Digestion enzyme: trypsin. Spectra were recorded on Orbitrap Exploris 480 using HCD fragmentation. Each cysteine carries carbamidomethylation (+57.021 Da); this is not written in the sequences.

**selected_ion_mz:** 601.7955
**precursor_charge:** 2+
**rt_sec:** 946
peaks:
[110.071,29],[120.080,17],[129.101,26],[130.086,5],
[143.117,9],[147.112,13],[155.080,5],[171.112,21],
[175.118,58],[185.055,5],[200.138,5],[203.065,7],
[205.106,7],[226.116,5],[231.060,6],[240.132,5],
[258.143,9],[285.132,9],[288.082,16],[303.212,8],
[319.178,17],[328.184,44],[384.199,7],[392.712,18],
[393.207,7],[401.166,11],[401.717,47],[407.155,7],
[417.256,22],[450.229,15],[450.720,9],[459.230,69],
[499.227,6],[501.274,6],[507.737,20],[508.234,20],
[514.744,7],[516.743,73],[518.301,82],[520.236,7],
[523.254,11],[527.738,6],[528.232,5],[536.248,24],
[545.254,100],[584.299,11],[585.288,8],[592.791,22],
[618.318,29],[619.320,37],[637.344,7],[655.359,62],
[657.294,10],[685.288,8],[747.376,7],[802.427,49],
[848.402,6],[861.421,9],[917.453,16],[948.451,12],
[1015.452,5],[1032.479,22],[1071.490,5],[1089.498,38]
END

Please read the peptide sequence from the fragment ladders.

With m/z 601.7955 and charge 2+, the precursor has a neutral mass of 1201.576 Da.

Beginning at water plus a proton (19.018), read the y ions from the C-terminus:
y1 175.118: +156.100 = R
y2 303.212: +128.094 = K
y3 417.256: +114.044 = N
y4 518.301: +101.045 = T
y5 655.359: +137.058 = H
y6 802.427: +147.068 = F
y7 917.453: +115.026 = D
y8 1032.479: +115.026 = perhaps D
y9 1089.498: +57.019 = G
MH+ - last y ion: 113.09 = L/I

The b series goes from the N-terminus, and its starting value is a proton (1.007):
b2 171.112: +170.105 = perhaps A + V, or G + L/I (order unknown)
b4 401.166: +230.054 = perhaps D + D
b6 685.288: +284.122 = perhaps F + H (order unknown)

Combined: LG<gap 115.026>DFHTNKR. These steps give only the mass of each gap. L = Leu or Ile.

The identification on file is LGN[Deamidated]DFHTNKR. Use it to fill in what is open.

115.026: N[Deamidated], 115.027 by calculation
Whole peptide: calculated 1201.584 Da, measured 1201.576.

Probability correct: 99%
Identified fragments:
H immonium	110.071
F immonium	120.080
a2	143.117
b2	171.112
y1	175.118
int N[Deamidated]D-CO	203.065
int N[Deamidated]D	231.060
a3	258.143
int FH	285.132
int GN[Deamidated]D	288.082
y2	303.212
y5-H2O++	319.178
y5++	328.184
y6-H2O++	392.712
y6-NH3++	393.207
b4	401.166
y6++	401.717
y3	417.256
y7-H2O++	450.229
y7-NH3++	450.720
y7++	459.230
y4-NH3	501.274
y8-H2O++	507.737
y8-NH3++	508.234
b9++	514.744
y8++	516.743
y4	518.301
y9-H2O++	536.248
y9++	545.254
parent-H2O++	592.791
y5-H2O	637.344
y5	655.359
a6	657.294
b6	685.288
y6	802.427
y7	917.453
y8-NH3	1015.452
y8	1032.479
y9-H2O	1071.490
y9	1089.498